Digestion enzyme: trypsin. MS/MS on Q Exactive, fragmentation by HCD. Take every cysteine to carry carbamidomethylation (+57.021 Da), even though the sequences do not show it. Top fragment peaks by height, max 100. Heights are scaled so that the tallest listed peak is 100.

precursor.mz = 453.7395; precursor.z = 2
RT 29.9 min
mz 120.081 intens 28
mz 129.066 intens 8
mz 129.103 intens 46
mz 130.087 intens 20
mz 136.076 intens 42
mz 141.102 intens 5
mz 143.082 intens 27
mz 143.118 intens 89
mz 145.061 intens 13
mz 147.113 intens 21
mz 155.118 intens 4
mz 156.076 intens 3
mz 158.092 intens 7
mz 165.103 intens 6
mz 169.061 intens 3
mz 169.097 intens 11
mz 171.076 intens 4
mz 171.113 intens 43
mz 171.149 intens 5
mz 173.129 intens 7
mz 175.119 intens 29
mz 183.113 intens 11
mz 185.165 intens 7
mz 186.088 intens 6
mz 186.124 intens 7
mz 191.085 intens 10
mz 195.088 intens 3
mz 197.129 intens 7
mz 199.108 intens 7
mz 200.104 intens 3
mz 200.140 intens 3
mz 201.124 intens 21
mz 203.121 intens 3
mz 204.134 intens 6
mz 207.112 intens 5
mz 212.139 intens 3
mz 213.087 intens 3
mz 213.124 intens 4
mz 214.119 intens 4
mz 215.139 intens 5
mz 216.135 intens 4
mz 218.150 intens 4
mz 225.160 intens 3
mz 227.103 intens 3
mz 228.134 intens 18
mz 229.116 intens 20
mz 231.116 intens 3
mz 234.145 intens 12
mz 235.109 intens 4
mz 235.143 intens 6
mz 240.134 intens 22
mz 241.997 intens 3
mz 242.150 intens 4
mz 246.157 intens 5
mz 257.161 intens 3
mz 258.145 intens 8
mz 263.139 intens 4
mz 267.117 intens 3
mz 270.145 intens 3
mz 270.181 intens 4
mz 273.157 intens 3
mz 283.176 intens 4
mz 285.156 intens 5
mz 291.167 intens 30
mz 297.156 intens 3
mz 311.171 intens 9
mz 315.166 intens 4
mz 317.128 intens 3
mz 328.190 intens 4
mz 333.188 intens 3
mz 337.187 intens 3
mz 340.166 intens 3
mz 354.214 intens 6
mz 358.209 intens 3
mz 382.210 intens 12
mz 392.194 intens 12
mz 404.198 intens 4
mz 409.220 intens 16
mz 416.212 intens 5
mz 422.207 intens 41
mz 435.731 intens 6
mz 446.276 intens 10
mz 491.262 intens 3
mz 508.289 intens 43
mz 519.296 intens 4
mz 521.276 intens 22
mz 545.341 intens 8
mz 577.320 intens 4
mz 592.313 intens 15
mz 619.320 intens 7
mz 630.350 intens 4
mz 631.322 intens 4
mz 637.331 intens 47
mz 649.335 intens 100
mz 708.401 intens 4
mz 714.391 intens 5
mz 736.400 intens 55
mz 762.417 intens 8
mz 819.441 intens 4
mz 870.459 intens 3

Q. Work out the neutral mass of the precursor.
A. From (m/z − 1.00728) × 2 we get 905.464 Da.

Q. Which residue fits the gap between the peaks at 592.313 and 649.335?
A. The gap comes to 57.022. The residue that fits is glycine (G), residue mass 57.021.

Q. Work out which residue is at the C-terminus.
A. The residue is lysine (K).

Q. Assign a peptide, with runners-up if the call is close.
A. TGVGAVMGSK, high

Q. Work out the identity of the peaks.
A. 129.103 is y1-H2O, 130.087 is y1-NH3, 147.113 is y1, 214.119 is internal GVG, 216.135 is y2-H2O, 228.134 is internal VGA, 234.145 is y2, 240.134 is b3-H2O, 258.145 is b3, 273.157 is y3-H2O, 285.156 is internal GVGA, 291.167 is y3, 297.156 is b4-H2O, 315.166 is b4, 404.198 is y4-H2O, 422.207 is y4, 521.276 is y5, 592.313 is y6, 631.322 is y7-H2O, 649.335 is y7

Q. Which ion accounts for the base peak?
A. mz=649.335; ion=y7; description=the last 7 residues (GAVMGSK), charge 1+

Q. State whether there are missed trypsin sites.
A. Missed cleavages: none.

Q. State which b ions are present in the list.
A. b3 and b4.